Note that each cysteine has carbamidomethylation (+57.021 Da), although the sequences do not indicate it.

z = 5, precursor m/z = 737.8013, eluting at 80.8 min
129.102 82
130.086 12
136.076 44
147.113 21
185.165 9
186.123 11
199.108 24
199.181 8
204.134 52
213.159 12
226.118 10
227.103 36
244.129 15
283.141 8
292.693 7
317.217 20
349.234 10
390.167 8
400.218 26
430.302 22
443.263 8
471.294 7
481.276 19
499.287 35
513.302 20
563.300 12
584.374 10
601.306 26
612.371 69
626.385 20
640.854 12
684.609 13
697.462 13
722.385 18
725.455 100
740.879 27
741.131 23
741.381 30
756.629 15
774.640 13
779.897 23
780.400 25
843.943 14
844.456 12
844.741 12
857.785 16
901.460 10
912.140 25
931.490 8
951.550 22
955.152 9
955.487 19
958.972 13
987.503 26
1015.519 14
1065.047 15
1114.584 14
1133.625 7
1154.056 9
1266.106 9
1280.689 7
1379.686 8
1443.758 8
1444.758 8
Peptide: VGDKVLLPEYGGTKVVLDDKDYFLFRDGDILGK
Reliability: 90%
Modified residues: none
Calculated mass: 3683.9451 Da
Precursor mass error: +6.8 ppm
Intensity explained: 78%
Bond coverage: 21 of 32
Protein match: 10 kDa heat shock protein, mitochondrial (HSPE1, P61604)
Taxon: Homo sapiens
Residues the ladder does not order: V1-K4, G11-K14, L24-D29
Matched peaks:
ion	m/z
y1	147.11
y2	204.13
y3	317.22
y4	430.30
y10	1133.63
y11	1280.69
y11++	640.85
y12	1443.76
y12++	722.39
y13++	779.90
y14++	843.94
y15++	901.46
y15+++	601.31
y16++	958.97
y17++	1015.52
y18++	1065.05
y19++	1114.58
y23+++	857.79
y24+++	912.14
y25+++	955.15
y26+++	987.50
b4	400.22
b5	499.29
b6	612.37
b7	725.46
b9	951.55
y1-NH3	130.09
y2-H2O	186.12
b5-H2O	481.28
a2	129.10
a3	244.13
a5	471.29
a6	584.37
a7	697.46
internal VL-CO	185.17
internal PE-CO	199.11
internal VL	213.16
internal PE	227.10
internal PEY	390.17
immonium Y	136.08
y13++ 13C	780.40
y25+++ 13C	955.49
y12 13C	1444.76

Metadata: Organism of origin: Homo sapiens. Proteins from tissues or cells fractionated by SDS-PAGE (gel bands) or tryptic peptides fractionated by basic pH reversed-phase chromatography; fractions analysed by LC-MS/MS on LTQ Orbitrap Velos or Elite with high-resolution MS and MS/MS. Sample conditions: clinical group: histologically normal; time: fetal; material: testis; extract: basic reversed-phase peptide fractionation; method: basic reversed-phase fractionation, LTQ Orbitrap Elite; fraction: 22. Proteolytic enzyme: trypsin. Fragmentation method: HCD.